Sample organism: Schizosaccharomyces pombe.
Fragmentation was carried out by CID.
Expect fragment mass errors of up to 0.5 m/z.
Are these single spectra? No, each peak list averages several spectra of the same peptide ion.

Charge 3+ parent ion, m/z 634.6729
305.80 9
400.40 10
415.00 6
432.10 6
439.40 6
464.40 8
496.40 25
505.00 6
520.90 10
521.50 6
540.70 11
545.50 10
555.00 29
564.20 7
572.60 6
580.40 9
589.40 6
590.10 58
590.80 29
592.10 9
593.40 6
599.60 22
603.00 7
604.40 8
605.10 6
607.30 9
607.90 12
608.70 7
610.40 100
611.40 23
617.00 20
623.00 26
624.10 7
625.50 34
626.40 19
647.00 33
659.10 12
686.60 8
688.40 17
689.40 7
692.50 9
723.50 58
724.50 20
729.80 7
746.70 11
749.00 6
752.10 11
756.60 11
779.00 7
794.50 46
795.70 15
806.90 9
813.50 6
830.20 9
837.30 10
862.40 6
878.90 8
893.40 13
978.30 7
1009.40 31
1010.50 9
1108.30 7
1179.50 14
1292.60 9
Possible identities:
  VPNVDYSSM(+15.99)VALPLGPVK [confident]
Mods: oxidation on M9
Calculated monoisotopic mass: 1900.9968 Da
Organism: Schizosaccharomyces pombe
What each peak is: y6 = 610.40, y6++ = 305.80, y7 = 723.50, y8 = 794.50, y10++ = 520.90, y11++ = 564.20, y12++ = 607.90, y14++ = 746.70, b6 = 688.40, b8 = 862.40, b9 = 1009.40, b10++ = 555.00, b11 = 1179.50, b11++ = 590.10, b12 = 1292.60, b12++ = 647.00, b14++ = 752.10, b17++ = 878.90, y6-NH3 = 593.40, b9-H2O++ or y5-NH3 = 496.40, y6 iso1 = 611.40, y7 iso1 = 724.50, b9 iso1 = 1010.50